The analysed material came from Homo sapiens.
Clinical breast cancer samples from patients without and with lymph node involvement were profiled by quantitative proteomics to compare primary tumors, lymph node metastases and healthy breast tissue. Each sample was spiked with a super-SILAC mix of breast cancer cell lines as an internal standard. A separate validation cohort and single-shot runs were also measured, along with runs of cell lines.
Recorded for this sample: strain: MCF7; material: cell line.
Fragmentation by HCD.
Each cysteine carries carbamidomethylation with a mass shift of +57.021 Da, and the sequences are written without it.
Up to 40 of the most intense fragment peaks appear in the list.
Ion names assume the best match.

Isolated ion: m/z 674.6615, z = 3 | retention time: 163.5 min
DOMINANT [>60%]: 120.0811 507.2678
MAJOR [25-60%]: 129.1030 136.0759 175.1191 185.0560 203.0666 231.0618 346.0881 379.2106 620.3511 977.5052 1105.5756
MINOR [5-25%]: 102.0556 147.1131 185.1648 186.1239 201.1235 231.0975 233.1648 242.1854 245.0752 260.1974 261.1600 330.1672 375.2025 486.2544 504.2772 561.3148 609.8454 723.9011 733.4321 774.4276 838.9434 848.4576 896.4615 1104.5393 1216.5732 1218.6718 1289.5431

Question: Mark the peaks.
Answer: imm. E (102.06), imm. F (120.08), y1+ (175.12), a2+ (203.07), b2+ (231.06), ET internal (231.10), LK internal (242.19), DE internal (245.08), TEV internal (330.17), b3+ (346.09), y3+ (379.21), LKED internal (486.25), y4+ (507.27), y10++ (609.85), y5+ (620.35), y12++ (723.90), y6+ (733.43), y13++ (774.43), y14++ (838.94), y7+ (848.46), y15++ (896.46), y8+ (977.51), y10+ (1218.67), b11+ (1289.54)

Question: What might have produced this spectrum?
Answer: DDDETEVLKEDIIQGFR, probability 99%

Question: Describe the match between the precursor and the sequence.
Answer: The error is +1.8 ppm, given a calculated m/z of 674.6603.

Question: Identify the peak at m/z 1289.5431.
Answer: m/z 1289.5431 is b11+: the first 11 residues (DDDETEVLKED), charge 1+.